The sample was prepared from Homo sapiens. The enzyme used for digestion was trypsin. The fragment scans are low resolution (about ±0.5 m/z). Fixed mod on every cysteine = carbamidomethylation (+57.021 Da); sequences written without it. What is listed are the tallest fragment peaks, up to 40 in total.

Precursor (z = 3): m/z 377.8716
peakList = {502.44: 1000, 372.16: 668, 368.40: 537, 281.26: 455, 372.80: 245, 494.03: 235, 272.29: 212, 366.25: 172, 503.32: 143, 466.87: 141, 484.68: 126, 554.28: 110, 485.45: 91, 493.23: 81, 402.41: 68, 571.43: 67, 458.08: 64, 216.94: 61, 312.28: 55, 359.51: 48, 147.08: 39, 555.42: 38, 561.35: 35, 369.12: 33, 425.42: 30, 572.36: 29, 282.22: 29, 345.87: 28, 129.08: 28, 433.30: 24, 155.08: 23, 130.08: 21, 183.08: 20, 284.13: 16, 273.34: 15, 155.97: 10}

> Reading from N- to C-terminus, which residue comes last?
Lysine, written K.

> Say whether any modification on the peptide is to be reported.
The answer is no.

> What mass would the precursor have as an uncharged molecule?
Subtract 1.00728 from the m/z and multiply the result by 3: 1130.593 Da.

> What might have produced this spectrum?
{"KAELEEREK": "99%"}

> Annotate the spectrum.
147.08: y(1), 272.29: y(4)-H2O²⁺, 281.26: y(4)²⁺, 312.28: b(3)-NH3, 345.87: y(5)²⁺, 372.16: p-H2O³⁺, 402.41: y(6)²⁺, 466.87: y(7)²⁺, 484.68: b(8)-H2O²⁺ or b(8)-NH3²⁺, 493.23: b(8)²⁺ or y(8)-H2O²⁺, 502.44: y(8)²⁺, 554.28: b(5)-NH3, 555.42: b(5)-NH3 13C, 561.35: y(4), 571.43: b(5), 572.36: b(5) 13C

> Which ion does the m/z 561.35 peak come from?
m/z 561.35 is assigned as y(4), that is, the last 4 residues (EREK), charge 1+.

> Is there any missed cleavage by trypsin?
2, C-terminal to K1 and R7.